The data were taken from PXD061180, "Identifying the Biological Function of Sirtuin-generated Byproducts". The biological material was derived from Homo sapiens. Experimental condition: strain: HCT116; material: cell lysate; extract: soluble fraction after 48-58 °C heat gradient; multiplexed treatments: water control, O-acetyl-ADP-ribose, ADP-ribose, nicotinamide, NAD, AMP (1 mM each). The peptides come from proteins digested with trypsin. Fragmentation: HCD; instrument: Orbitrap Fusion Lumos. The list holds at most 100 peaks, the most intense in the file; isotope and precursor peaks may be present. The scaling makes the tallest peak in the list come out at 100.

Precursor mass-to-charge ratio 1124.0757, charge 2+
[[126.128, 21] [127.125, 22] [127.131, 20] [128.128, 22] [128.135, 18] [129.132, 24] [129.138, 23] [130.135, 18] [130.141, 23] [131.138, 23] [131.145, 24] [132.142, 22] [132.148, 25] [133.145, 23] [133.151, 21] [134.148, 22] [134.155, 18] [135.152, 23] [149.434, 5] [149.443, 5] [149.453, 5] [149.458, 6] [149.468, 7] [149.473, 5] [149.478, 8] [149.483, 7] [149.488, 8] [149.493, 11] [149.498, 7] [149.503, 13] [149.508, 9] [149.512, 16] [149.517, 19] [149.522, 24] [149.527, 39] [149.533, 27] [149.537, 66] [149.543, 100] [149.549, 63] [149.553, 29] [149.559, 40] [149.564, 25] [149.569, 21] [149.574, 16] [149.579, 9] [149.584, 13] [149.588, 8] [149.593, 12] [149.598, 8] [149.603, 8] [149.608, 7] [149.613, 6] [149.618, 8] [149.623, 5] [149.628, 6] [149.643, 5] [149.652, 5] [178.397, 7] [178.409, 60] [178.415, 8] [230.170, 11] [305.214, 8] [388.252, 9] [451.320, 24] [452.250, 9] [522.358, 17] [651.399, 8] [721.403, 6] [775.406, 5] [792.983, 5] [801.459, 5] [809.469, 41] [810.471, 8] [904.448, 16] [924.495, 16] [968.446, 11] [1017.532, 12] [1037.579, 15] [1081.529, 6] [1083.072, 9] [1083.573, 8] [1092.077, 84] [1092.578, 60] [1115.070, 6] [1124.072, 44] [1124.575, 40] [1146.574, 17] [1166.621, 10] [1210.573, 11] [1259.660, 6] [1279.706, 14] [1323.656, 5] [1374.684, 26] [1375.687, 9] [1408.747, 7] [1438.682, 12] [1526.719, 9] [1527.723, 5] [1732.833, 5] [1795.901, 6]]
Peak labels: 1092.077 parent-CH4SO++, 1092.578 parent-CH4SO++ isotope, 1124.072 parent++, 809.469 y5, 1124.575 parent++ isotope, 1374.684 b10-CH4SO, 132.148 reporter ion, 451.320 y1, 131.145 reporter ion, 129.132 reporter ion, 131.138 reporter ion, 129.138 reporter ion, 130.141 reporter ion, 135.152 reporter ion, 133.145 reporter ion, 127.125 reporter ion, 134.148 reporter ion, 132.142 reporter ion, 128.128 reporter ion, 133.151 reporter ion, 126.128 reporter ion, 127.131 reporter ion, 128.135 reporter ion, 134.155 reporter ion, 130.135 reporter ion, 1146.574 b8-CH4SO, 522.358 y2, 924.495 y6, 904.448 b6-CH4SO, 1037.579 y7, 1279.706 y9, 1438.682 b10, 1017.532 b7-CH4SO, 1210.573 b8, 968.446 b6, 1166.621 y8, 1375.687 b10-CH4SO isotope, 452.250 b1, 305.214 whole tag, 810.471 y5 isotope, 651.399 y3, 1408.747 y10, 1259.660 b9-CH4SO, 1081.529 b7, 1115.070 parent-H2O++, 1795.901 y14, 775.406 b5-CH4SO, 1732.833 b14-CH4SO, 1323.656 b9
Peptide candidates:
1. (tmtpro)-M(ox)SGGWELELN(deam)GTEAK(tmtpro): 0.99
PTMs: a TMTpro tag on the N-terminus, oxidation on M1, deamidation on N10 and a TMTpro tag on K15 | Error: -0.8 ppm | Matched intensity: 54% | Bonds covered: 10 of 14 | Order taken from the database: S2-W5, G11-T12